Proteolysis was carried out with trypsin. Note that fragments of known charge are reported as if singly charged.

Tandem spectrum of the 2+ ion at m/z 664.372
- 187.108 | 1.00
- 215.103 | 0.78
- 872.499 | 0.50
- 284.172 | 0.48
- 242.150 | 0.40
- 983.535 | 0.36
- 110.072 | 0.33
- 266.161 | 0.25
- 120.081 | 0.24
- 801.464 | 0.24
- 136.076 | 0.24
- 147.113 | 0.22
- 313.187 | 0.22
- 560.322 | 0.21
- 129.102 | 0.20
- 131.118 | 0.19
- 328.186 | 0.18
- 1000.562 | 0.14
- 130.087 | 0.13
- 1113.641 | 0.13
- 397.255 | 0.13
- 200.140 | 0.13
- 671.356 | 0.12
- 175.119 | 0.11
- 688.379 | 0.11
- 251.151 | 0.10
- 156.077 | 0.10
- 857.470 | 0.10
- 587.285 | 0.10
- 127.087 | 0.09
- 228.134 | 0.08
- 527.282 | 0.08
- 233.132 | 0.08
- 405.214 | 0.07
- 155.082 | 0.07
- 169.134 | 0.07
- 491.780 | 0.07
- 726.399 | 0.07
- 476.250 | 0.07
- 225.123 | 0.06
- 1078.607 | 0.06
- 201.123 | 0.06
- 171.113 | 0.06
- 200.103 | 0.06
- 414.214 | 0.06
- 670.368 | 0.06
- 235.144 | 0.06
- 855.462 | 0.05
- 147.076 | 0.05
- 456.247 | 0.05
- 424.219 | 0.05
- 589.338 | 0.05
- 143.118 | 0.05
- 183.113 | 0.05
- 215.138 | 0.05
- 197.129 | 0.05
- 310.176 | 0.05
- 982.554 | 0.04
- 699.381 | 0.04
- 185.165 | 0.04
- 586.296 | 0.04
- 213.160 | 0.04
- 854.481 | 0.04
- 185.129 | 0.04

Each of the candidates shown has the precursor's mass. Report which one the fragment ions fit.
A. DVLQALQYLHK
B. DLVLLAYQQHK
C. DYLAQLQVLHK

The answer is A.

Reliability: 0.99
Peaks accounted for: 110.072 = H immonium, 129.102 = y1-H2O+, 130.087 = y1-NH3+, 136.076 = Y immonium, 147.113 = y1+, 185.129 = AL internal, 185.165 = VL-CO internal, 187.108 = a2+, 200.103 = QA internal, 213.160 = VL internal, 215.103 = b2+, 242.150 = LQ internal, 251.151 = LH internal, 266.161 = y2-H2O+, 284.172 = y2+, 310.176 = b3-H2O+, 313.187 = LQA internal, 328.186 = b3+, 397.255 = y3+, 405.214 = LQY internal, 414.214 = YLH internal, 456.247 = b4+, 476.250 = ALQY internal, 527.282 = b5+, 560.322 = y4+, 671.356 = y5-NH3+, 688.379 = y5+, 801.464 = y6+, 872.499 = y7+, 983.535 = y8-NH3+, 1000.562 = y8+, 1113.641 = y9+